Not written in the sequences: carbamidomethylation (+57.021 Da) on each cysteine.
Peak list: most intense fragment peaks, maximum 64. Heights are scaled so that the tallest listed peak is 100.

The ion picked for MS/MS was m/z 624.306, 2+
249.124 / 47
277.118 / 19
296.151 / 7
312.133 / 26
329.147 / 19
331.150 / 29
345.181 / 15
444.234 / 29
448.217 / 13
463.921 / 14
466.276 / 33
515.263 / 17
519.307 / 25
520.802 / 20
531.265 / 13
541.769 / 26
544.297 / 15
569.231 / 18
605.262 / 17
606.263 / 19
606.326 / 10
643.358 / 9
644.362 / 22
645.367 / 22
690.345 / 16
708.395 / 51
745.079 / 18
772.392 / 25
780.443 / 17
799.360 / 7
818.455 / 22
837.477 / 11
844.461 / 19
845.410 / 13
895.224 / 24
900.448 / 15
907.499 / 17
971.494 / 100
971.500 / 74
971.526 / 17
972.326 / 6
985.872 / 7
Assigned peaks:
ion	m/z
a2	249.124
b2	277.118
int(EAGA)	329.147
y4-CH4SO	466.276
y10-H2O++	541.769
b6	605.262
y5	643.358
y6	772.392
y8	900.448
y9-CH4SO	907.499
y9	971.500
Possible peptides:
  FEAGAEIVM[Oxidation]HK: high, 90%
Formula: C55H86N14O17S; Bonds covered: 4 of 10; Species: Caulobacter vibrioides; Observed mass: 1246.597 Da; Order not fixed by the main ion series: F1-E2, G4-A5, I7-K11

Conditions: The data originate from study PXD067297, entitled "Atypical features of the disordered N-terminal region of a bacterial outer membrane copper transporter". The origin of the sample is Caulobacter vibrioides NA1000. Sample conditions: strain: NA1000; medium: PYE. Proteolysis: trypsin. These spectra were measured on timsTOF Pro.